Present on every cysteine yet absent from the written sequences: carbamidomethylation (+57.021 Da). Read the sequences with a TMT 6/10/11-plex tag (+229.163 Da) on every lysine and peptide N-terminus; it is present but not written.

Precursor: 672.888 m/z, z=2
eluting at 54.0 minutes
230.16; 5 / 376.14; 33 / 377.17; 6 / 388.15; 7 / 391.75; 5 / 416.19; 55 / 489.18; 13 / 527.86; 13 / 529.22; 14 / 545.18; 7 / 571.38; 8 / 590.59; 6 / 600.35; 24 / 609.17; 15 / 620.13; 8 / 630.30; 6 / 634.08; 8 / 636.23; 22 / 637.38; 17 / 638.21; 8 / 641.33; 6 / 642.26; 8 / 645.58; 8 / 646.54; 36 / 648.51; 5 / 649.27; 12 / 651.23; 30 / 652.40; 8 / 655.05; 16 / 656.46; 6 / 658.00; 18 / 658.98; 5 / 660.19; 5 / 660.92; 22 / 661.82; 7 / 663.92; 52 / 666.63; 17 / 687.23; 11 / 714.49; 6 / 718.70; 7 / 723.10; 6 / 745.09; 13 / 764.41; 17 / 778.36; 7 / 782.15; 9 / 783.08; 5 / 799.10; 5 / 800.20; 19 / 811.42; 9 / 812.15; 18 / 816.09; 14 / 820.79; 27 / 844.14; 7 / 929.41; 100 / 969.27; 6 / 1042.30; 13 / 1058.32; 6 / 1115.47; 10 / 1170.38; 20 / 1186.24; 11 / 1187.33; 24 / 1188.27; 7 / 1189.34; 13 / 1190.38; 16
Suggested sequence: GELASLELQR - 0.99
Formula: C55[13C]4H102N15[15N]O19; Explained intensity: 42%; Backbone bonds with an ion: 8 of 9; Source protein: Rootletin (Crocc, Q8CJ40); Species: Mus musculus; Observed mass: 1343.761 Da
Fragment matches:
y8+: 929.41
y3+ or b2+: 416.19
prec-H2O++: 663.92
b4+: 600.35
b9+: 1170.38
b6+: 800.20
y5+: 658.00
y7+: 816.09
b3+: 529.22
b8+: 1042.30
y6+: 745.09
b5+: 687.23
b6-H2O+: 782.15
a2+: 388.15
y4+: 545.18
y9+: 1058.32
b6-H2O+ isotope: 783.08
y5+ isotope: 658.98
y7-NH3+: 799.10

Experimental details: Sample origin: Mus musculus. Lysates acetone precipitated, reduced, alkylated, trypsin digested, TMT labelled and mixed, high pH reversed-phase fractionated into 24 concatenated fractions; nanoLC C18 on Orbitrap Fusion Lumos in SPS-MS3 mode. The sample was digested using trypsin. Spectra were acquired by CID fragmentation. MS2 resolution: low (0.5 m/z tolerance).